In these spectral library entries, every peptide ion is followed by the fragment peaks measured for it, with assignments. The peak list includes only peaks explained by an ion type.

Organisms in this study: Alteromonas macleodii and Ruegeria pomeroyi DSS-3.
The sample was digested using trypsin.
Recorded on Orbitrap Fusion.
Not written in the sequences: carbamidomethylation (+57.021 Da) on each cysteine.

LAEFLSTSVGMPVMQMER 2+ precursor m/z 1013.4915
157.133|10.4 "a2"; 175.119|31.6 "y1"; 185.128|30.2 "b2"; 201.087|13.0 "internal AE"
249.123|4.6 "internal EF-CO"; 261.159|5.0 "internal FL"; 277.118|9.3 "internal EF"; 314.171|34.4 "b3"
348.156|20.4 "internal AEF"; 433.244|12.6 "a4"; 461.240|24.9 "b4"; 546.324|4.0 "a5"
563.258|8.7 "y4"; 574.323|4.5 "b5"; 694.300|11.7 "y5"; 890.422|73.4 "y7"
1021.457|18.2 "y8"; 1078.483|100.0 "y9"; 1177.546|32.3 "y10"; 1264.587|39.0 "y11"
1365.633|27.8 "y12"; 1452.662|70.1 "y13"; 1712.809|4.0 "y15"
ID confidence: secure

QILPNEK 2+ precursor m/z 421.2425
183.149|2.6 "internal LP-CO"; 184.107|2.2 "internal PN-CO"; 211.144|2.1 "internal LP"; 212.103|16.4 "internal PN"
214.155|23.7 "a2"; 224.139|26.1 "b2-H2O"; 225.123|3.4 "b2-NH3"; 242.149|5.8 "b2"
244.093|3.2 "internal NE"; 244.129|12.0 "y4++"; 258.144|17.4 "y2-H2O"; 276.155|14.0 "y2"
300.671|3.8 "y5++"; 325.187|1.8 "internal LPN"; 337.223|24.8 "b3-H2O"; 341.145|21.7 "internal PNE"
373.171|8.0 "y3-NH3"; 390.198|19.5 "y3"; 412.237|37.4 "prec-H2O++"; 434.275|1.7 "b4-H2O"
454.229|5.1 "internal LPNE"; 469.239|4.9 "y4-H2O"; 470.225|8.6 "y4-NH3"; 487.251|100.0 "y4"
548.319|8.6 "b5-H2O"; 582.324|6.1 "y5-H2O"; 600.335|33.3 "y5"; 677.359|5.5 "b6-H2O"
713.412|1.5 "y6"
ID confidence: secure